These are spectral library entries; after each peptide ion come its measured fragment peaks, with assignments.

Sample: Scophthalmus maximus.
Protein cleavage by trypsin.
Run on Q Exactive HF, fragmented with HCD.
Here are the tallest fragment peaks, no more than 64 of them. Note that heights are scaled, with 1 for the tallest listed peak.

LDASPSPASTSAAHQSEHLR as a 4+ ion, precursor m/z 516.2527
* {931.468, 0.85}
* {930.470, 0.12}
* {913.451, 0.11}
* {858.479, 0.25}
* {848.354, 0.17}
* {844.434, 1.00}
* {843.432, 0.25}
* {818.400, 0.11}
* {804.372, 0.11}
* {787.425, 0.32}
* {769.400, 0.12} <y6>
* {746.366, 0.42} <y14²⁺>
* {744.454, 0.12}
* {730.389, 0.47}
* {729.393, 0.15}
* {717.381, 0.12}
* {716.404, 0.28}
* {697.841, 0.19} <y13²⁺>
* {673.411, 0.09}
* {662.325, 0.38} <y12²⁺>
* {645.368, 0.25}
* {641.339, 0.10} <y5>
* {618.811, 0.16} <y11²⁺>
* {604.268, 0.18}
* {571.273, 0.11} <b6>
* {568.281, 0.18} <y10²⁺>
* {559.275, 0.11} <y16³⁺>
* {553.263, 0.10} <b6-H2O>
* {532.295, 0.11}
* {507.743, 0.19}
* {507.259, 0.16}
* {506.767, 0.20}
* {500.250, 0.16}
* {499.287, 0.17}
* {498.245, 0.37} <y14³⁺ iso1>
* {497.915, 0.29} <y14³⁺>
* {466.239, 0.31}
* {422.720, 0.10}
* {418.205, 0.20}
* {394.209, 0.12}
* {387.186, 0.10} <b4>
* {365.699, 0.37}
* {365.199, 0.15}
* {303.177, 0.36}
* {301.151, 0.10}
* {244.129, 0.21}
* {229.118, 0.22} <b2>
* {226.119, 0.13}
* {201.123, 0.10} <a2>
* {187.108, 0.36}
* {185.092, 0.16}
* {175.119, 0.34} <y1>
* {173.092, 0.26}
* {171.113, 0.10}
* {169.097, 0.12}
* {159.113, 0.41}
* {159.076, 0.10}
* {157.097, 0.10}
* {147.113, 0.15}
* {145.097, 0.13}
* {141.102, 0.10}
* {136.075, 0.11}
* {129.102, 0.31}
* {110.071, 0.12} <imm. H>
Confidence: secure

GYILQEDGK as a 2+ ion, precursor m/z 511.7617
* {809.338, 0.03}
* {802.431, 0.46} <y7>
* {785.405, 0.02} <y7-NH3>
* {781.385, 0.07}
* {689.346, 1.00} <y6>
* {686.347, 0.04} <b6-H2O>
* {680.334, 0.04}
* {673.405, 0.03}
* {671.335, 0.03} <y6-H2O>
* {654.312, 0.04}
* {652.433, 0.02}
* {608.353, 0.03}
* {607.858, 0.03}
* {599.310, 0.02}
* {576.263, 0.34} <y5>
* {559.236, 0.26} <y5-NH3>
* {558.250, 0.10} <y5-H2O>
* {551.293, 0.09}
* {486.220, 0.05} <LQED internal>
* {474.907, 0.02}
* {461.758, 0.03}
* {448.203, 0.17} <y4>
* {447.255, 0.02}
* {430.198, 0.06} <y4-H2O>
* {404.221, 0.03}
* {401.720, 0.03} <y7²⁺>
* {396.226, 0.02}
* {373.136, 0.03} <QED internal>
* {371.195, 0.02} <LQE internal>
* {355.124, 0.02} <QED-H2O internal>
* {345.177, 0.03} <y6²⁺>
* {334.177, 0.17} <b3>
* {320.123, 0.02}
* {319.161, 0.11} <y3>
* {291.130, 0.04}
* {289.156, 0.05}
* {283.140, 0.09}
* {277.154, 0.02} <YI internal>
* {276.165, 0.02}
* {249.159, 0.03} <YI-CO internal>
* {242.149, 0.06} <LQ internal>
* {227.176, 0.08} <IL internal>
* {225.124, 0.02}
* {221.092, 0.38} <b2>
* {215.138, 0.07}
* {204.135, 0.11} <y2>
* {199.181, 0.12} <IL-CO internal>
* {197.129, 0.02}
* {193.097, 0.75} <a2>
* {190.082, 0.06}
* {187.145, 0.03}
* {187.071, 0.02}
* {185.165, 0.04}
* {175.119, 0.04}
* {173.056, 0.04} <DG internal>
* {159.076, 0.05}
* {147.113, 0.06} <y1>
* {136.089, 0.02}
* {136.076, 0.47} <imm. Y>
* {133.061, 0.07}
* {130.086, 0.03} <y1-NH3>
* {129.102, 0.09} <y1-H2O>
* {120.081, 0.04}
* {110.071, 0.06}
Confidence: secure

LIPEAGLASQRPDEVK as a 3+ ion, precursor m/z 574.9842
* {1270.668, 0.05} <y12>
* {1251.585, 0.04}
* {1199.623, 0.03} <y11>
* {1124.555, 0.04}
* {1122.538, 0.03}
* {1036.481, 0.04}
* {1029.528, 0.11} <y9>
* {1025.502, 0.05}
* {959.483, 0.03}
* {958.499, 0.07} <y8>
* {948.470, 0.03}
* {919.503, 0.04}
* {907.437, 0.03}
* {887.472, 0.09}
* {883.440, 0.03}
* {873.427, 0.08}
* {763.409, 0.30}
* {760.338, 0.04}
* {748.889, 0.82} <y14²⁺>
* {740.390, 0.06}
* {700.362, 0.34} <y13²⁺>
* {691.363, 0.05} <y13-H2O²⁺>
* {675.831, 0.04}
* {649.332, 0.05}
* {635.841, 0.51} <y12²⁺>
* {626.302, 0.18}
* {600.322, 0.14} <y11²⁺>
* {587.298, 0.04} <y5>
* {578.321, 0.04}
* {566.289, 0.04}
* {565.799, 0.05}
* {539.273, 0.03}
* {526.291, 0.03}
* {515.273, 0.04} <y9²⁺>
* {499.595, 1.00} <y14³⁺>
* {493.922, 0.04}
* {493.590, 0.03}
* {468.242, 0.04} <PEAGL internal>
* {444.242, 0.04}
* {375.220, 0.03} <y3>
* {359.157, 0.04}
* {341.142, 0.03}
* {298.139, 0.09} <PEA internal>
* {288.083, 0.13}
* {249.160, 0.05}
* {246.181, 0.15} <y2>
* {235.145, 0.05}
* {231.061, 0.06}
* {227.175, 0.16} <b2>
* {227.103, 0.23} <PE internal>
* {217.134, 0.03}
* {215.138, 0.04}
* {201.122, 0.04}
* {199.181, 0.51} <a2>
* {199.108, 0.16} <PE-CO internal>
* {175.118, 0.05}
* {173.128, 0.05}
* {147.113, 0.19} <y1>
* {143.117, 0.03}
* {136.076, 0.13}
* {130.086, 0.08} <y1-NH3>
* {129.102, 0.22} <y1-H2O>
* {120.081, 0.07}
* {110.071, 0.06}
Confidence: secure

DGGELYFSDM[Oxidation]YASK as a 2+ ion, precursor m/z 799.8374
* {1240.576, 0.37} <y10>
* {1197.551, 0.10}
* {1177.556, 0.10}
* {1176.575, 0.14}
* {1127.470, 1.00} <y9>
* {1063.491, 0.31}
* {1023.500, 0.10}
* {995.493, 0.16}
* {964.402, 0.97} <y8>
* {900.412, 0.47} <y8-CH4SO>
* {818.362, 0.23}
* {817.341, 0.55} <y7>
* {791.395, 0.30}
* {790.870, 0.25}
* {790.387, 0.22}
* {779.044, 0.11}
* {768.378, 0.11}
* {759.395, 0.10}
* {753.351, 0.15} <y7-CH4SO>
* {733.344, 0.09}
* {730.318, 0.12} <y6>
* {676.357, 0.09}
* {667.305, 0.09}
* {635.276, 0.11} <b6>
* {631.300, 0.09}
* {615.284, 0.11} <y5>
* {611.338, 0.08}
* {607.276, 0.10} <a6>
* {590.251, 0.10}
* {488.245, 0.08}
* {477.166, 0.20}
* {472.288, 0.17}
* {472.207, 0.32} <b5>
* {454.194, 0.11} <b5-H2O>
* {444.212, 0.12} <a5>
* {408.186, 0.12}
* {359.118, 0.83} <b4>
* {341.111, 0.16} <b4-H2O>
* {331.122, 0.16}
* {329.185, 0.11}
* {307.697, 0.07}
* {305.184, 0.14} <y3>
* {300.155, 0.11} <GEL internal>
* {265.504, 0.07}
* {258.109, 0.08}
* {244.094, 0.22} <GGE internal>
* {243.134, 0.13} <EL internal>
* {234.147, 0.16} <y2>
* {230.077, 0.42} <b3>
* {215.140, 0.08} <EL-CO internal>
* {214.155, 0.07}
* {187.072, 0.30} <GE internal>
* {175.120, 0.35}
* {174.844, 0.07}
* {173.057, 0.13} <b2>
* {147.113, 0.25} <y1>
* {143.118, 0.08}
* {138.977, 0.07}
* {136.076, 0.33} <imm. Y>
* {129.103, 0.26} <y1-H2O>
* {129.066, 0.09}
* {120.081, 0.21} <imm. F>
* {110.072, 0.26}
Confidence: secure

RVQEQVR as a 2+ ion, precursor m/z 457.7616
* {855.466, 0.14}
* {838.434, 0.02}
* {816.330, 0.02}
* {768.401, 0.04}
* {758.414, 0.19} <y6>
* {740.403, 0.22} <b6>
* {723.377, 0.06} <b6-NH3>
* {712.408, 0.23} <a6>
* {668.343, 0.04}
* {659.348, 0.16} <y5>
* {641.335, 0.21} <b5>
* {624.309, 0.04} <b5-NH3>
* {602.295, 0.02}
* {554.306, 0.02}
* {531.289, 0.04} <y4>
* {530.302, 0.03}
* {513.275, 0.13} <b4>
* {496.252, 0.02} <b4-NH3>
* {485.281, 0.03} <a4>
* {449.248, 1.00} <precursor-NH3²⁺>
* {448.759, 0.04} <precursor-H2O²⁺>
* {440.245, 0.02}
* {436.751, 0.04}
* {428.237, 0.09}
* {425.198, 0.03}
* {419.724, 0.02}
* {402.245, 0.11} <y3>
* {384.236, 0.06} <b3>
* {321.172, 0.05} <b5²⁺>
* {257.160, 0.07} <y2-NH3>
* {249.099, 0.04}
* {239.150, 0.03} <b2-NH3>
* {229.538, 0.02}
* {225.964, 0.02}
* {221.104, 0.02}
* {211.155, 0.05}
* {197.471, 0.02}
* {197.128, 0.02}
* {175.119, 0.44} <y1>
* {158.092, 0.14} <y1-NH3>
* {157.108, 0.08} <y1-H2O>
* {147.113, 0.02}
* {129.102, 0.03}
* {116.070, 0.03}
* {115.087, 0.04}
* {112.087, 0.06} <imm. R-NH3>
Confidence: secure